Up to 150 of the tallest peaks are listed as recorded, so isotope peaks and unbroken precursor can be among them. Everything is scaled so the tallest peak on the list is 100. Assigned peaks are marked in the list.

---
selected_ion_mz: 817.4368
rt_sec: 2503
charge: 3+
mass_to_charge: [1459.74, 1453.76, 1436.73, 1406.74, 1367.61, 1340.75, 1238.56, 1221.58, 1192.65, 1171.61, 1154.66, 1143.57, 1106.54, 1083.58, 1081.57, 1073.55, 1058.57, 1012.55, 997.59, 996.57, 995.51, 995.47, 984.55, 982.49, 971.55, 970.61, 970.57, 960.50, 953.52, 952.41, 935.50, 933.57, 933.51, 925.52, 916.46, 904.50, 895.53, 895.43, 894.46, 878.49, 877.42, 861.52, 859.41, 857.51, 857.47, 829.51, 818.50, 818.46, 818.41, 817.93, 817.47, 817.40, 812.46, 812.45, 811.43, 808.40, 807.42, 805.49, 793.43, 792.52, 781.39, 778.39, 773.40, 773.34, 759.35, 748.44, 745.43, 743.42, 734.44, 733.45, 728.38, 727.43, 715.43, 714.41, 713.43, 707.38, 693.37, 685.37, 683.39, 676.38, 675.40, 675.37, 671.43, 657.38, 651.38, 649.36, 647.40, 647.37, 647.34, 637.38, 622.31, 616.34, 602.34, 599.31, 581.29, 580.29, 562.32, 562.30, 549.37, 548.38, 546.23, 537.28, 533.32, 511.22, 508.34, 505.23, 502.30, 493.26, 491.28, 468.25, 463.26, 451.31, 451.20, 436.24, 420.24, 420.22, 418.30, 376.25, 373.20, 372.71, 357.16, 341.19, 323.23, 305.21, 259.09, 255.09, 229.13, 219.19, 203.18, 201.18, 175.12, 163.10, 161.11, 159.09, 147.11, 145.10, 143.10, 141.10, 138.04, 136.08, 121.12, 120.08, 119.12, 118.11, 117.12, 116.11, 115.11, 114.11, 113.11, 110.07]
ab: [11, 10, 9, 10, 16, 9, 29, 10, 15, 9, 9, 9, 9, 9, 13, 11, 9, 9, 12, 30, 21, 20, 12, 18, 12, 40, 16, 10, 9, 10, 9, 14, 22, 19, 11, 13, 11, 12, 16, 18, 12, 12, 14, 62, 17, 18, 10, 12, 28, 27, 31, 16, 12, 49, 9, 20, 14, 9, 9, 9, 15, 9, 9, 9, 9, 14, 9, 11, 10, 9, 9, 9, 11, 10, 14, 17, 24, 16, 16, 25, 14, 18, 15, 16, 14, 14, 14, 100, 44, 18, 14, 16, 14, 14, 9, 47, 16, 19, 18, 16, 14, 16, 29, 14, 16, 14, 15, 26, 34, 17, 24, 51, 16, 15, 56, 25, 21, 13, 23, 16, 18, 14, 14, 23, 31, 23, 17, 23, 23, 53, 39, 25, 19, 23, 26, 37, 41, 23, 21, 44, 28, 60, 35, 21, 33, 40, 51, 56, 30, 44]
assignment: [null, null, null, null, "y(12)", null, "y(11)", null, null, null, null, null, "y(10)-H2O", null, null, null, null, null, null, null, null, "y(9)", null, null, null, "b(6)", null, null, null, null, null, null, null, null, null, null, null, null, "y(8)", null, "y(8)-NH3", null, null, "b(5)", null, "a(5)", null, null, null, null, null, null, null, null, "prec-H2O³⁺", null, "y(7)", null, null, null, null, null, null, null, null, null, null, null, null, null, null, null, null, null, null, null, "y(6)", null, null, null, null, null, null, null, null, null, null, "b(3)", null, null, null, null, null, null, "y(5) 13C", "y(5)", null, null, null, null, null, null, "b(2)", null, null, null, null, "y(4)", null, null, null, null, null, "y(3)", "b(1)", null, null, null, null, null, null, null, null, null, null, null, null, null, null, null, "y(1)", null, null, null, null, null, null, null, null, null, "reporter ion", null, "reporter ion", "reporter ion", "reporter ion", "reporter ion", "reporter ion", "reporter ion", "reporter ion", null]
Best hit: [iTRAQ8plex]-DLNPLLLENETSNISGFNR
Certainty: almost certain, 99%
Formula: C99[13C]7H172N29[15N]O36
Calculated mass: 2449.2756 Da
Precursor error: +5.3 ppm
Explained intensity: 29%
Bonds covered: 15 of 18
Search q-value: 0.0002
Precursor neutral mass: 2449.289 Da

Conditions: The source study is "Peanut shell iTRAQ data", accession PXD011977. This sample is of Arachis hypogaea origin. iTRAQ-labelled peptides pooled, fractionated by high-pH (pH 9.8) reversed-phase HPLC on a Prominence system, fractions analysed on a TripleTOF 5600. Conditions of this sample: run type: fraction series; material: shell; extract: high-pH reversed-phase peptide fraction; itraq channels: mixed treatment conditions. Digested with trypsin. The experiment used TripleTOF 5600 as its mass spectrometer.